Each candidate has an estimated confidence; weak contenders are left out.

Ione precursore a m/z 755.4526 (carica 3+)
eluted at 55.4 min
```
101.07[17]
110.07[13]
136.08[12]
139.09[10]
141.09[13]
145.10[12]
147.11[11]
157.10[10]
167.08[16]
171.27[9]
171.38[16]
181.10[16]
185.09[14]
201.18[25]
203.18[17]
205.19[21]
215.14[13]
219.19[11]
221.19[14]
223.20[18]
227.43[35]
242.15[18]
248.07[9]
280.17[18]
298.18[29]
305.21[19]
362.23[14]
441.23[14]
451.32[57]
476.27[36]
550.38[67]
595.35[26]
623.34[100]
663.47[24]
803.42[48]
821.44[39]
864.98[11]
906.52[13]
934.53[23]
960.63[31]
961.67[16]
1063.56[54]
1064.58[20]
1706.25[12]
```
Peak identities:
| m/z | ion |
|---|---|
| 101.07 | imm. Q |
| 157.10 | int. PS-CO |
| 167.08 | int. PS-H2O |
| 185.09 | int. PS |
| 280.17 | int. PSL-H2O |
| 298.18 | int. PSL |
| 305.21 | cleaved tag |
| 362.23 | b1 |
| 441.23 | int. PTLE |
| 451.32 | y1 |
| 476.27 | b2 |
| 550.38 | y2 |
| 595.35 | a3 |
| 623.34 | b3 |
| 663.47 | y3 |
| 821.44 | b5 |
| 934.53 | b6 |
| 960.63 | y6 |
| 1063.56 | b7 |
ID: [iTRAQ8plex]-GNFPTLELQPSLIVK[iTRAQ8plex], 99%
Mods: an iTRAQ 8-plex tag on the N-terminus and an iTRAQ 8-plex tag on K15; Elemental formula: C91[13C]14H174N24[15N]2O28; Precursor error: -1.8 ppm

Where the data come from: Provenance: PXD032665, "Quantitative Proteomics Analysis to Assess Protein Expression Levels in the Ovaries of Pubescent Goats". The sample was prepared from Capra hircus. Conditions of this sample: strain: Anhui white goat; material: ovary; itraq mix: prepubertal and pubertal ovaries. Digested with trypsin. Acquisition instrument: Q Exactive HF.